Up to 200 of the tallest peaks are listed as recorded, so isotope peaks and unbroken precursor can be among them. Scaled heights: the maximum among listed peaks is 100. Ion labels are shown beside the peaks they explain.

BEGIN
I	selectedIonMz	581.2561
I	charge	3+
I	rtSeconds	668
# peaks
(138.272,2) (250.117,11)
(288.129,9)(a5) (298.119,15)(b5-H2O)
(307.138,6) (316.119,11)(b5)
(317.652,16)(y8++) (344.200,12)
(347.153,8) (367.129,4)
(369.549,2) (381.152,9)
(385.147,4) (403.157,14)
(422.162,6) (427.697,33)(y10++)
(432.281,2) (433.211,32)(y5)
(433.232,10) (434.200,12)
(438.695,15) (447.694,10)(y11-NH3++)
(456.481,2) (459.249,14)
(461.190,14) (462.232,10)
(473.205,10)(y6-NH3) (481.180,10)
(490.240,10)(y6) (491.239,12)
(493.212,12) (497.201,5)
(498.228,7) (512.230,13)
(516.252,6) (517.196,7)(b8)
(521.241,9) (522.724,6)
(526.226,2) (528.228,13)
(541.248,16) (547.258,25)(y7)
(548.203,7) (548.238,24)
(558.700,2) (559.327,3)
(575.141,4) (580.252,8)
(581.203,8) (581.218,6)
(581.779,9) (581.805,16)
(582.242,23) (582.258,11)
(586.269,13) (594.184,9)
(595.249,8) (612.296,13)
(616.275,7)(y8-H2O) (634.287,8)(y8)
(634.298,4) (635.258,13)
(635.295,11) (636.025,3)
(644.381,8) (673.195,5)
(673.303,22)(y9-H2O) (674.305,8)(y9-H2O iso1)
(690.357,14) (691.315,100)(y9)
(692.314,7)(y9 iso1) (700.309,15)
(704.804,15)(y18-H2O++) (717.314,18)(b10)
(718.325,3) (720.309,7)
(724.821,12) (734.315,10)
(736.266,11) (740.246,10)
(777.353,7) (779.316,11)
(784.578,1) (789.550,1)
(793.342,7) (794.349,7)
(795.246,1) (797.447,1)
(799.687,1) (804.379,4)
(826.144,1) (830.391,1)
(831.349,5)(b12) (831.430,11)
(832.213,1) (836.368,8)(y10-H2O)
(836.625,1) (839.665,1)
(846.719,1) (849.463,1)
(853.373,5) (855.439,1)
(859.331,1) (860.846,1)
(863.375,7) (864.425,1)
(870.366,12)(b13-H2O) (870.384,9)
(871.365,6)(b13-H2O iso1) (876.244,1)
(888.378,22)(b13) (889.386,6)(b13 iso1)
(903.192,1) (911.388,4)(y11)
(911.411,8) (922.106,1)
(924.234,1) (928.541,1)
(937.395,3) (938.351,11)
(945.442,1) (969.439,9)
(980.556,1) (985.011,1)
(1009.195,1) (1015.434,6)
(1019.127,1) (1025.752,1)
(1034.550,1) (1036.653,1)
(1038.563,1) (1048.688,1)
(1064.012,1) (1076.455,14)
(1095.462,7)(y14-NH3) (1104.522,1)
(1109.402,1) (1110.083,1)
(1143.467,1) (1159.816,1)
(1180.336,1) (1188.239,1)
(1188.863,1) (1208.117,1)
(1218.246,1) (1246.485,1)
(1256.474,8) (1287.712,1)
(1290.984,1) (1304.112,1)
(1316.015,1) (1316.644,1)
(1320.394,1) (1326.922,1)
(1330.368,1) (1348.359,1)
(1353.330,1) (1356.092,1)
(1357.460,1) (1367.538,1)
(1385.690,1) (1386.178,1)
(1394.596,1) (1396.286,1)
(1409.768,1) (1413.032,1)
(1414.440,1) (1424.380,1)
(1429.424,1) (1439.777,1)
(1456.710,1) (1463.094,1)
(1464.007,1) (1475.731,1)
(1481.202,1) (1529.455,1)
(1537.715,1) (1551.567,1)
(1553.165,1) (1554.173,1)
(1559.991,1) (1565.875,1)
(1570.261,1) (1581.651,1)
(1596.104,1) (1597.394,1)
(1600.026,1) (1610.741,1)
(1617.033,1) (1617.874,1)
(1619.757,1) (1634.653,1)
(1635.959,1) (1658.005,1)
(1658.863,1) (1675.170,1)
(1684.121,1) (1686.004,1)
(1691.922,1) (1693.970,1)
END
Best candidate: GGSGGGGSISGGGYGSGGGSGGR
Estimated probability: 90%
Next best: none in contention
Elemental formula: C66H104N26O30; Mass error: +3.0 ppm; Cleavages seen: 10 of 22; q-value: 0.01; Precursor neutral mass: 1740.746 Da; Residues whose order the peaks leave open: G1-G5, G6-S8, I9-S10, G19-R23

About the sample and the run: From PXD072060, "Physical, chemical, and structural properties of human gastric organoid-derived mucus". Species in the dataset: Homo sapiens and Sus scrofa domesticus. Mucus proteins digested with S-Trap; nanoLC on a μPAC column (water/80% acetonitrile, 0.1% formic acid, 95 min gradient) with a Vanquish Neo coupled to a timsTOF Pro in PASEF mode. Cleavage enzyme: trypsin. Analysis was carried out on Bruker Daltonics timsTOF series.